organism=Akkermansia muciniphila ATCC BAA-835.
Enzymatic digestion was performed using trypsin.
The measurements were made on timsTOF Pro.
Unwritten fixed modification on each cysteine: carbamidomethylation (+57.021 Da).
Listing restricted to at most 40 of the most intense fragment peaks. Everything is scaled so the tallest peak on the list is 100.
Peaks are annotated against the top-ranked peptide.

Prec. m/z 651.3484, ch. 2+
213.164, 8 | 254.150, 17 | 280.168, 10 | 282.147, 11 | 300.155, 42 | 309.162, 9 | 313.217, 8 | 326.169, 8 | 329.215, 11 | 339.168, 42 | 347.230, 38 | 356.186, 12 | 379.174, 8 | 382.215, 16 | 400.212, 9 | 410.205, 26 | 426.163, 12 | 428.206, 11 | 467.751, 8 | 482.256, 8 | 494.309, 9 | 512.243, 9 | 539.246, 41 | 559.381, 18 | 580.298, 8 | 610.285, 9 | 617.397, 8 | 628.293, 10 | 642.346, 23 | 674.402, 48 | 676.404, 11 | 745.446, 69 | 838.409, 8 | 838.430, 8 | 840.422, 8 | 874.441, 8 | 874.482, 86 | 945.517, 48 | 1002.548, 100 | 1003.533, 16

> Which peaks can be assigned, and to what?
347.23 y3, 559.38 y5, 674.40 y6, 745.45 y7, 874.48 y8, 945.52 y9, 1002.55 y10, 300.16 b3, 428.21 b5, 628.29 b7, 329.22 y3-H2O, 282.15 b3-H2O, 339.17 b4-H2O, 410.21 b5-H2O, 539.25 b6-H2O, 610.29 b7-H2O, 642.35 precursor-H2O(2+)

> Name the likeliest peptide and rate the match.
{"EGLGAEADLVTVK": "near certain"}